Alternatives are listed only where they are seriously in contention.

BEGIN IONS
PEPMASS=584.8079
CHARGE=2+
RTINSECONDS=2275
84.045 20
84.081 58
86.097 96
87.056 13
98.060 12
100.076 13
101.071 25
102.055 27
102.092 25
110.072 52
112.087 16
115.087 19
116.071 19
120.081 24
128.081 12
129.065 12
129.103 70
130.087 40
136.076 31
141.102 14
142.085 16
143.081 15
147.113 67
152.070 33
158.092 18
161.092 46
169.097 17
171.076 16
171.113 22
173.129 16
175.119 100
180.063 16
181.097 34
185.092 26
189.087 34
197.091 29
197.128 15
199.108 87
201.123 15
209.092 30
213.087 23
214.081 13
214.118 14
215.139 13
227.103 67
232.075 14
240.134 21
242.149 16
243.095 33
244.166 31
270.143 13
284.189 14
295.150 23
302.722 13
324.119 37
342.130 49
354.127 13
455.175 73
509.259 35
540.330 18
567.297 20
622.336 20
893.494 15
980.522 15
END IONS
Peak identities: 147.113: y1+, 509.259: y5+, 622.336: y6+, 893.494: y9+, 980.522: y10+, 189.087: b2+, 129.103: y1-H2O+, 130.087: y1-NH3+, 171.076: b2-H2O+, 161.092: a2+, 84.081: imm K-NH3, 86.097: imm L/I
Possible identities:
1. TSSGTLISTSSK, 90%
Modifications: none; Elemental formula: C47H85N13O21; Theoretical neutral mass: 1167.5983 Da; Precursor mass error: +2.5 ppm; Explained intensity: 28%; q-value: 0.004; Source protein: Ankyrin repeat and KH domain-containing protein mask-1 (mask-1, Q21920); Location: 1180-1191; Taxon: Caenorhabditis elegans; Stretches of unproven order: T1-S2, G4-L6, S8-S11

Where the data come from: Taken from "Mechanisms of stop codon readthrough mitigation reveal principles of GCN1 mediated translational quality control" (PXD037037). Organisms in this study: Caenorhabditis elegans and Homo sapiens. The digestion used trypsin. Spectra were acquired by HCD fragmentation; the instrument was Q Exactive HF.